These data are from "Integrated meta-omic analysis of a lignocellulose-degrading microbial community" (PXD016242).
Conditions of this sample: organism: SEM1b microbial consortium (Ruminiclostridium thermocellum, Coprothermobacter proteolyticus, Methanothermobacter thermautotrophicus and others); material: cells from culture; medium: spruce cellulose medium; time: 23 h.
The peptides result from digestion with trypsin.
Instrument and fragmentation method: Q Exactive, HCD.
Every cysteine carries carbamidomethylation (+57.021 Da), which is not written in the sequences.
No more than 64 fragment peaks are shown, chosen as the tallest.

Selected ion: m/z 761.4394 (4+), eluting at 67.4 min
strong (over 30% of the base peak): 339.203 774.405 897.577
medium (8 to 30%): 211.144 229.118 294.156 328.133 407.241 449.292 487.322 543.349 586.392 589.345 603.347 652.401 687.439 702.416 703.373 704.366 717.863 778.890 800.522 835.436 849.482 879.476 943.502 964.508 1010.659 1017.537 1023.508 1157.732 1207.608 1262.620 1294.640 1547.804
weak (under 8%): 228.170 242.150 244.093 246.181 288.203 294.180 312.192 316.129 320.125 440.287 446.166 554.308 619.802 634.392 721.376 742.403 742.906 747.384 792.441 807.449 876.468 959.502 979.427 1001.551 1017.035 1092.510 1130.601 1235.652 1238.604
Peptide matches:
1. HGVLFAIM(+15.99)TDHPVIPIQFLPLTVGLAVK (99%)
Mods: oxidation on M8 | Matched intensity: 62% | Protein: Dihydroorotase (COPRO5265_0356, B5Y7H5) | Species: Coprothermobacter proteolyticus | Precursor neutral mass: 3041.728 Da | Residues the ladder does not order: H1-V3, A6-H11, P12-V13, P15-I16, G24-A26, V27-K28
Fragment assignments: 211.14 is int(IP) | 228.17 is y2-18 | 242.15 is int(IQ) | 246.18 is y2 | 294.16 is b3 | 294.18 is int(PLT-18) | 312.19 is int(PLT) | 339.20 is int(PIQ) | 407.24 is b4 | 440.29 is y9-18^2 | 449.29 is y9^2 | 487.32 is y5 | 554.31 is b5 | 586.39 is y6 | 619.80 is b11^2 | 634.39 is y12-18^2 | 687.44 is y7 | 717.86 is b13^2 | 774.41 is b14^2 | 800.52 is y8 | 879.48 is b16^2 | 897.58 is y9 | 943.50 is b17^2 | 1010.66 is y10 | 1017.04 is b18^2 | 1017.54 is b18^2 isotope | 1157.73 is y11 | 1238.60 is b11 | 1547.80 is b14